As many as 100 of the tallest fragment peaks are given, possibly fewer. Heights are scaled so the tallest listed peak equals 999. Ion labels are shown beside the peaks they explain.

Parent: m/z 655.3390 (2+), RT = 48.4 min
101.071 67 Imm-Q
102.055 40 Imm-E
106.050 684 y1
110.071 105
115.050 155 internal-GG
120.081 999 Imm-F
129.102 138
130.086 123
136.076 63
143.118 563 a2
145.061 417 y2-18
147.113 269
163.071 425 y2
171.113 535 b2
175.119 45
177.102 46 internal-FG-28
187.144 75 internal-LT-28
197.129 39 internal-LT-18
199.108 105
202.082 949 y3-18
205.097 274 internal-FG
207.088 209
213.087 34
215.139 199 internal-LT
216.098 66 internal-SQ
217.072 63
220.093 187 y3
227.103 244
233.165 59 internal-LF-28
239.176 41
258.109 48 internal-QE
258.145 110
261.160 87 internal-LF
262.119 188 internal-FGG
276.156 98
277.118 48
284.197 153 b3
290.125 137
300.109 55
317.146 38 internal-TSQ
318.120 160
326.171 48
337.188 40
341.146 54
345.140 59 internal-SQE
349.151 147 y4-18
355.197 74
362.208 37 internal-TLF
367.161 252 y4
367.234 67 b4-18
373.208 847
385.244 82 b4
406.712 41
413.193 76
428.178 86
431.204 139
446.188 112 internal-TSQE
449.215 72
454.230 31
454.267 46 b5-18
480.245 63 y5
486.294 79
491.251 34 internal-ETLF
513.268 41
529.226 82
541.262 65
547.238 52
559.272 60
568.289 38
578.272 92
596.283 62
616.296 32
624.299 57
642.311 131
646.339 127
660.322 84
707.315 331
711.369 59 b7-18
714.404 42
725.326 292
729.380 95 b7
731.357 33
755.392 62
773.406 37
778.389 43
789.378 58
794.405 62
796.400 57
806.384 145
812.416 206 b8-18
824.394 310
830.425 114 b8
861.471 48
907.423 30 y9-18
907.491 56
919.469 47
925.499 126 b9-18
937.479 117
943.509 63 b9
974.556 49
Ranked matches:
* AVLTSQETLFGGS (prob. 90%)
Modifications: none
Molecular formula: C57H92N14O21
Monoisotopic mass: 1308.6561 Da
Bonds covered: 9 of 12
Specificity: one end was not made by the enzyme
Order not fixed by the main ion series: A1-V2, S5-E7

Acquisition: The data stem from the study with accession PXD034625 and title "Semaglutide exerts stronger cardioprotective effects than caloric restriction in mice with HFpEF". The sample was prepared from Mus musculus. Experimental condition: material: blood plasma. Digestion: trypsin. MS/MS fragmentation: HCD.